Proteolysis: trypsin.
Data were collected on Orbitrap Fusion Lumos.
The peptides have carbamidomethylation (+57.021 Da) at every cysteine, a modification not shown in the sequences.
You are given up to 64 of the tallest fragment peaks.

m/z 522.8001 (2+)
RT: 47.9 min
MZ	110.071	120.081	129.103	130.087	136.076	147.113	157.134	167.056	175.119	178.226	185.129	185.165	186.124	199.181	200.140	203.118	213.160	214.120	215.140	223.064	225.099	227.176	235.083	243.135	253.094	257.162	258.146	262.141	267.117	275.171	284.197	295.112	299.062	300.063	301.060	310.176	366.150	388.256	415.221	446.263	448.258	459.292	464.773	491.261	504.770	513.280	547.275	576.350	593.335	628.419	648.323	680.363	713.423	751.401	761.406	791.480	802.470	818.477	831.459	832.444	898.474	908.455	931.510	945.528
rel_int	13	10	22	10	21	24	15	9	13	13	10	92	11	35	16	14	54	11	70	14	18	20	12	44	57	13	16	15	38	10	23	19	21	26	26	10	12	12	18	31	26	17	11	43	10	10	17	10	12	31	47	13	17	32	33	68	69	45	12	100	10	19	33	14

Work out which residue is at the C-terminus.
Residue: lysine (K).

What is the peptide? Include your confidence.
#1 VLAITGVEDK, 0.99

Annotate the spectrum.
832.444  y8
185.165  a2
213.160  b2
648.323  y6
761.406  y7
147.113  y1
284.197  b3
129.103  y1-18
547.275  y5
258.146  internal TGV
262.141  y2
945.528  y9
130.087  y1-17
Likely also present: M[+15.9949]FASFPTTK (2+), giving b2 295.112, b3 366.150, y4 446.263, y5 593.335, y6 680.363, y7 751.401, y8 898.474